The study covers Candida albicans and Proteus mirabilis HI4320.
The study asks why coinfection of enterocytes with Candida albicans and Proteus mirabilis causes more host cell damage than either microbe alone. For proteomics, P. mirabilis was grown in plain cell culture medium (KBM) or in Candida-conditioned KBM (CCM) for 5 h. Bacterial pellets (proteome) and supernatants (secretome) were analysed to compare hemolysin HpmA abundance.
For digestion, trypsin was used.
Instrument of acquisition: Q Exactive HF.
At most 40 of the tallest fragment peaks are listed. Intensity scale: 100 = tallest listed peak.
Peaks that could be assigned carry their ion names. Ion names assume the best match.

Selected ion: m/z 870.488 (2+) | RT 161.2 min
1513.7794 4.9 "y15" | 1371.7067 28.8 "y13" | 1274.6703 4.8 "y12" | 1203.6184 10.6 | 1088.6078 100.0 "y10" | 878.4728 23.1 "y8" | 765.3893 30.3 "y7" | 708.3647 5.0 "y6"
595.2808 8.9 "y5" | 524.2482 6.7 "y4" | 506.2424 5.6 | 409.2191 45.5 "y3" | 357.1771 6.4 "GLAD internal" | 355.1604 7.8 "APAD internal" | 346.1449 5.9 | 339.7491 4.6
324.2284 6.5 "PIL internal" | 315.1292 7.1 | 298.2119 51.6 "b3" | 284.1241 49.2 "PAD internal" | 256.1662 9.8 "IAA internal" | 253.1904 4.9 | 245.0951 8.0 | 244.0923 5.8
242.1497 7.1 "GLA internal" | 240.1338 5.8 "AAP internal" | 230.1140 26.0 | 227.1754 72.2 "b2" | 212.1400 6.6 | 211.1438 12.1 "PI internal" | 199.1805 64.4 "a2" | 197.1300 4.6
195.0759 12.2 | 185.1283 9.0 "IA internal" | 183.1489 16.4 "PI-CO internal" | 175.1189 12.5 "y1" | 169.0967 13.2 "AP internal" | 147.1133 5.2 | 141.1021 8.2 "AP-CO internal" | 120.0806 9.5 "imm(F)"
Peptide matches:
#1 IIAAPADPILGLADSFR: 0.99
Mods: none | Theoretical neutral mass: 1738.9618 Da | Backbone bonds with an ion: 12 of 16 | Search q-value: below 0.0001 | From protein: Aminotransferase (aspC, B4EVB7) | Residues: 5-21 | Observed mass: 1738.961 Da | Residues the ladder does not order: A6-D7, P8-I9, S15-F16